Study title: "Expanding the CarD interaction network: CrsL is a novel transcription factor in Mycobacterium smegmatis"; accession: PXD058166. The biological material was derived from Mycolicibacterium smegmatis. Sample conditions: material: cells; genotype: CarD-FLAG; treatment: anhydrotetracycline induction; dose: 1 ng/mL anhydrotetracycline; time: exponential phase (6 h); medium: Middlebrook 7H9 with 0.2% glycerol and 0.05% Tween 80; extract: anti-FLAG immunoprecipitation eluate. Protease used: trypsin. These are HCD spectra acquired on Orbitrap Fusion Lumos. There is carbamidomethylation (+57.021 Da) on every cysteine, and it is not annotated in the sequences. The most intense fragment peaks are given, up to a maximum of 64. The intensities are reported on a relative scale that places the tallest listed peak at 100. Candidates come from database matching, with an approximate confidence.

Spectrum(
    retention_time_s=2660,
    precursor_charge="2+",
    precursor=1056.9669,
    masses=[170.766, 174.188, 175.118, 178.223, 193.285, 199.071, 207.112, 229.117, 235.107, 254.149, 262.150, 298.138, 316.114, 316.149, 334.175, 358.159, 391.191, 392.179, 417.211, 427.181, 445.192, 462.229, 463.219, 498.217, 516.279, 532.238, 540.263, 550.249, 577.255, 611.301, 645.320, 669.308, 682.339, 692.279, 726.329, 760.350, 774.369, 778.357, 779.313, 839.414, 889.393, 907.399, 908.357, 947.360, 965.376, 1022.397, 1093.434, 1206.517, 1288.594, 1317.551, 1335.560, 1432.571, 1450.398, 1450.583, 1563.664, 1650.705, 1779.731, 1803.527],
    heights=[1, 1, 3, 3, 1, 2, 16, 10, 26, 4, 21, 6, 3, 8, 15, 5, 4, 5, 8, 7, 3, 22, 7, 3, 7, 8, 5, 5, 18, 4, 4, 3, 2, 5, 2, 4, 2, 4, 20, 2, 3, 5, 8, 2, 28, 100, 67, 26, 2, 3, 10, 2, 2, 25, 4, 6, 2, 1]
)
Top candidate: AYVESIDELAGGESDDAESR, probability 99%
Mods: none
Formula: C86H133N23O39
Calculated monoisotopic mass: 2111.9131 Da
Precursor mass error: +2.9 ppm
Matched intensity: 89%
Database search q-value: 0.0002
Measured neutral mass: 2111.919 Da
Fragment matches:
175.118  y_1
207.112  a_2
229.117  int VE
235.107  b_2
262.150  y_2
298.138  int VES-H2O
316.114  int DAE
316.149  int VES
334.175  b_3
358.159  int IDE
391.191  y_3
392.179  int YVE
445.192  int ESID
462.229  y_4
463.219  b_4
532.238  b_5-H2O
550.249  b_5
577.255  y_5
645.320  b_6-H2O
692.279  y_6
760.350  b_7-H2O
778.357  b_7
779.313  y_7
889.393  b_8-H2O
907.399  b_8
908.357  y_8
947.360  y_9-H2O
965.376  y_9
1022.397  y_10
1093.434  y_11
1206.517  y_12
1317.551  y_13-H2O
1335.560  y_13
1432.571  y_14-H2O
1450.583  y_14
1563.664  y_15
1650.705  y_16
1779.731  y_17